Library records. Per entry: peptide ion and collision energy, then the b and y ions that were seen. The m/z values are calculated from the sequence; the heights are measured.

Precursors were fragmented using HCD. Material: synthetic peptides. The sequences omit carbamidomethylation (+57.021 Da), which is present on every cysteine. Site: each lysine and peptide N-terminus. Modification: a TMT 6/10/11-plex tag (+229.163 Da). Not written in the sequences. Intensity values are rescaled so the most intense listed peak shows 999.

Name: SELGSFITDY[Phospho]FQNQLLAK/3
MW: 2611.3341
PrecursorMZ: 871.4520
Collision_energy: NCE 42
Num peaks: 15
317.2022 110 b1
376.2757 939 y1
446.2448 390 b2
447.3128 999 y2
559.3289 220 b3
560.3969 779 y3
616.3503 290 b4
673.4810 320 y4
703.3824 569 b5
801.5396 100 y5
850.4508 729 b6
963.5349 280 b7
1064.5825 100 b8
1179.6095 280 b9
1422.6392 70 b10

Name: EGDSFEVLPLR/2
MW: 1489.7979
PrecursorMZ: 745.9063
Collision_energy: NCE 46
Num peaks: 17
175.1190 899 y1
288.2030 40 y2
359.2128 250 b1
385.2558 380 y3
416.2343 90 b2
498.3398 120 y4
531.2612 819 b3
597.4083 200 y5
618.2932 589 b4
726.4509 30 y6
765.3616 539 b5
873.5193 30 y7
894.4042 999 b6
960.5513 240 y8
993.4727 160 b7
1106.5568 20 b8
1132.5997 70 y10

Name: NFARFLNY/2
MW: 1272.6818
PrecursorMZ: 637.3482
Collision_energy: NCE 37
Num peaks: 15
182.0812 222 y1
296.1241 222 y2
344.2131 500 b1
359.7135 999 b4^2
433.2477 250 b5^2
489.7898 416 b6^2
491.2816 833 b2
546.8112 555 b7^2
562.3187 805 b3
712.3777 111 y5
718.4198 55 b4
783.4148 250 y6
865.4882 139 b5
930.4832 527 y7
978.5723 111 b6

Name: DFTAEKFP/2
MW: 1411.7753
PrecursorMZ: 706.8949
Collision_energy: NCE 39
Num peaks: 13
116.0706 110 y1
263.1390 50 y2
345.1971 999 b1
492.2656 340 b2
575.8290 749 b6^2
593.3132 380 b3
620.3969 220 y3
649.3633 350 b7^2
664.3503 350 b4
749.4395 100 y4
793.3929 569 b5
820.4766 130 y5
1068.5928 120 y7

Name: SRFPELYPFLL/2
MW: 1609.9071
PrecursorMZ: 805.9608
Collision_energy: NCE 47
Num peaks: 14
132.1019 20 y1
245.1860 70 y2
317.2022 70 b1
423.7372 999 b5^2
473.3033 240 b2
480.2792 210 b6^2
489.3072 10 y4
561.8109 140 b7^2
610.3373 70 b8^2
620.3718 60 b3
717.4245 20 b4
846.4671 480 b5
959.5512 140 b6
1122.6145 60 b7

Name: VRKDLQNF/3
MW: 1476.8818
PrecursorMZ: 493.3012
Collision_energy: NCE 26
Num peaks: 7
166.0863 140 y1
280.1292 150 y2
479.3159 999 b4^2
521.2719 70 y4
535.8580 140 b5^2
599.8873 250 b6^2
656.9087 270 b7^2

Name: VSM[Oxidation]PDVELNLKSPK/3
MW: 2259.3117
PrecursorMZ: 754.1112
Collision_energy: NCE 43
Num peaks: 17
329.2386 639 b1
376.2757 450 y1
416.2707 629 b2
459.3128 110 y4^2
473.3285 999 y2
515.8549 90 y5^2
560.3605 460 y3
563.3060 110 b3
572.8763 80 y6^2
629.4184 70 y7^2
693.9397 30 y8^2
743.4739 80 y9^2
775.3857 60 b5
849.5137 90 y11^2
917.6184 90 y4
1003.4968 30 b7
1144.7454 40 y6

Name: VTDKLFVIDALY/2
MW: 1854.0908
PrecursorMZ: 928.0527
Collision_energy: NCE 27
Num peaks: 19
295.1652 20 y2
329.2386 20 b1
481.2293 20 y4
545.3132 80 b3
581.8654 60 b6^2
594.3134 30 y5
631.3997 180 b7^2
687.9417 220 b8^2
745.4551 739 b9^2
780.9737 859 b10^2
837.5157 999 b11^2
902.5712 20 b4
1015.6552 30 b5
1162.7236 30 b6
1261.7920 50 b7
1310.7921 70 y9
1374.8761 30 b8
1526.8668 40 y11
1560.9402 20 b10

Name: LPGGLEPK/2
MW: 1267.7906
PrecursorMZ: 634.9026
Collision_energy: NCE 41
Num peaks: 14
343.2543 559 b1
376.2757 110 y1
440.3070 20 b2
463.7791 20 y7^2
473.3285 999 y2
497.3285 20 b3
554.3500 40 b4
602.3711 70 y3
667.4340 40 b5
715.4551 20 y4
772.4766 40 y5
796.4766 70 b6
829.4981 60 y6
926.5508 300 y7

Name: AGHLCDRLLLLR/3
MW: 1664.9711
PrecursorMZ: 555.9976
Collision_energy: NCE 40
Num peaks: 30
175.1190 999 y1
248.1475 180 b3^2
288.2030 80 y2
301.2073 100 b1
304.6895 30 b4^2
358.2288 240 b2
384.7048 30 b5^2
392.2818 170 y6^2
401.2871 90 y3
442.2183 50 b6^2
449.7953 40 y7^2
495.2877 490 b3
514.3712 150 y4
520.2689 170 b7^2
529.8106 20 y8^2
576.8109 140 b8^2
586.3526 30 y9^2
608.3718 110 b4
627.4552 190 y5
633.3529 300 b9^2
654.8821 90 y10^2
683.3928 60 y11^2
689.8950 180 b10^2
746.4370 160 b11^2
768.4024 20 b5
783.5563 30 y6
883.4294 90 b6
1152.6145 20 b8
1265.6986 20 b9
1308.7568 20 y10

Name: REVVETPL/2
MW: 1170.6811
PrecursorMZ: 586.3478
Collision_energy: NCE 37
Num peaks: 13
229.1547 999 y2
330.2024 70 y3
357.2290 50 b4^2
386.2713 40 b1
421.7503 380 b5^2
472.2741 220 b6^2
515.3139 20 b2
520.8005 70 b7^2
558.3134 20 y5
614.3823 40 b3
713.4507 50 b4
842.4933 210 b5
943.5410 110 b6

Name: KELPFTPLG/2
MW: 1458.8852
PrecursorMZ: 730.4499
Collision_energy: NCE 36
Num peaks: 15
189.1234 130 y2
286.1761 739 y3
387.2238 120 y4
463.8074 370 b4^2
537.3416 999 b5^2
587.4281 200 b1
587.8654 979 b6^2
631.3450 30 y6
636.3918 70 b7^2
692.9338 70 b8^2
716.4707 559 b2
829.5547 649 b3
926.6075 80 b4
1073.6759 330 b5
1174.7236 280 b6